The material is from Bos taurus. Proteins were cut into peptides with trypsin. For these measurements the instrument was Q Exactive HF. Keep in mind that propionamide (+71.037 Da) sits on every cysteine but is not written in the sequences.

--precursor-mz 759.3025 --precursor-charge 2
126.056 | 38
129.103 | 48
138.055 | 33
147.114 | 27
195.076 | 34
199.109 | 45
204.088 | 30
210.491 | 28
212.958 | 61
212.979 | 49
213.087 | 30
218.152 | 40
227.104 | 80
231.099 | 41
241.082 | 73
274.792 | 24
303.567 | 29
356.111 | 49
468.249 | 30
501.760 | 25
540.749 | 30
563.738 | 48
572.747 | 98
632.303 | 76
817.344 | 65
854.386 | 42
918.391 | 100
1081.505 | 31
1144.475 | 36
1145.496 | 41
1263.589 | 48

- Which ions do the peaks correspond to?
  y1	147.114
y2	218.152
y4	468.249
y7	817.344
y8	918.391
y10	1144.475
y10²⁺	572.747
y1-H2O	129.103
y10-CH4SO²⁺	540.749
y10-H2O²⁺	563.738
b2-H2O	241.082
b3-H2O	356.111
a2	231.099
internal PE-CO	199.109
internal DP	213.087
internal PE	227.104

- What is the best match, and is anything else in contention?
  1. EEDPETSM(ox)DSYAK (confident, 99%)

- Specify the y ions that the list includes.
  y1, y2, y4, y7, y8 and y10.

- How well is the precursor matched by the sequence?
  We calculate m/z 759.3010, so the error is +1.9 ppm.

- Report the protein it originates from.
  Carnitine O-palmitoyltransferase 1, muscle isoform (CPT1A, A0A3Q1M507), residues 429 to 441.

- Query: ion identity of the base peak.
  The peak at m/z 918.391 is assigned to y8, which represents the last 8 residues (TSMDSYAK), charge 1+.